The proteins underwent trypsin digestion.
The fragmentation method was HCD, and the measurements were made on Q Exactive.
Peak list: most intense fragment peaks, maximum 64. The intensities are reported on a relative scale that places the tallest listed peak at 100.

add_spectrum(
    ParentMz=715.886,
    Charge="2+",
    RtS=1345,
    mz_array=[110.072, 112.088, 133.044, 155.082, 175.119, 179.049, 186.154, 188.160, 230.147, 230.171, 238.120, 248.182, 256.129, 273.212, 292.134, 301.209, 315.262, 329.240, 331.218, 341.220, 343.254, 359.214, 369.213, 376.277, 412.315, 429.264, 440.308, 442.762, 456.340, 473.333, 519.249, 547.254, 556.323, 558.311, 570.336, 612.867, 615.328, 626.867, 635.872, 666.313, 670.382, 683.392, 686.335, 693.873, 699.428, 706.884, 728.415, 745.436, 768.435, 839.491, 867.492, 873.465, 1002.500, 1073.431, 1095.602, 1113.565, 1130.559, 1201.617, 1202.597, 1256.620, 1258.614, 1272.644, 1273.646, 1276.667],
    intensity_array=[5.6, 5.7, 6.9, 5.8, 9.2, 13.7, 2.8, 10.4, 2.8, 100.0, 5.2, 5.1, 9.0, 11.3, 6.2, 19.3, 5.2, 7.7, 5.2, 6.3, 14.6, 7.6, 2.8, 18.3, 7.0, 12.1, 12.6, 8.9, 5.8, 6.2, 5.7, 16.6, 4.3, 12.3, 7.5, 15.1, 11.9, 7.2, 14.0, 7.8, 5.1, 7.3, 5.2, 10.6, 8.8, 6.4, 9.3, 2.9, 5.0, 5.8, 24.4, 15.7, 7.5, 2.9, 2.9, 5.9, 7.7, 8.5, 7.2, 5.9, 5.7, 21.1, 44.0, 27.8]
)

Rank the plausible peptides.
[+229.1629]-AQEGLRPGTLC[+57.0215]
ID confidence: almost certain

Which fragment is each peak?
{"179.049": "y1", "292.134": "y2", "547.254": "y5", "873.465": "y8", "1002.500": "y9", "1130.559": "y10", "301.209": "b1", "429.264": "b2", "558.311": "b3", "615.328": "b4", "728.415": "b5", "442.762": "b6++", "626.867": "b10++", "686.335": "y6-NH3", "867.492": "b6-NH3", "273.212": "a1", "706.884": "precursor-H2O++", "238.120": "int(PGT-H2O)", "256.129": "int(PGT)", "369.213": "int(PGTL)", "112.088": "immonium R-NH3", "133.044": "immonium C(cam)", "230.171": "cleaved tag"}